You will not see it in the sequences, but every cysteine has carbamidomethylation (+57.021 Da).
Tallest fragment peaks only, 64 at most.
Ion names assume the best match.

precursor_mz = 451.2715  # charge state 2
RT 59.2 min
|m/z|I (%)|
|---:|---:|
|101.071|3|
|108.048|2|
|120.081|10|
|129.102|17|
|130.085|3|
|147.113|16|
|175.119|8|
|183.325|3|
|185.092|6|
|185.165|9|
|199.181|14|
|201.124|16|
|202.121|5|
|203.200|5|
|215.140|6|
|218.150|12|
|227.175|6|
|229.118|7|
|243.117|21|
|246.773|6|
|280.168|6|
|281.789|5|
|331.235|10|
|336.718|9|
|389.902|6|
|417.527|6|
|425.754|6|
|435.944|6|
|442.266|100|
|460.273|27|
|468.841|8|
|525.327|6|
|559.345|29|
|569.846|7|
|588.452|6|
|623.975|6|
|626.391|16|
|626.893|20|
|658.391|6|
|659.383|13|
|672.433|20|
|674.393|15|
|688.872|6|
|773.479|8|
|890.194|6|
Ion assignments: [(147.113, "y_1+ +K"), (218.150, "y_2+ +A"), (331.235, "y_3+ +L"), (460.273, "y_4+ +E"), (559.345, "y_5+ +V"), (672.433, "y_6+ +I"), (336.718, "y_6++"), (773.479, "y_7+ +T"), (442.266, "b_4+"), (129.102, "y_1-H2O+"), (130.085, "y_1-NH3+"), (201.124, "y_2-NH3+"), (101.071, "a_1+"), (202.121, "a_2+"), (215.140, "int(TI)"), (229.118, "int(VE)")]
Peptide matches:
* QTIVELAK | 0.99
Mods: none
Elemental formula: C40H72N10O13
Explained intensity: 54%
Backbone bonds with an ion: 7 of 7
Precursor neutral mass: 900.528 Da
Order not fixed by the main ion series: none

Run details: Experimental condition: run type: standard. Acquired with HCD fragmentation. Source: synthetic peptides.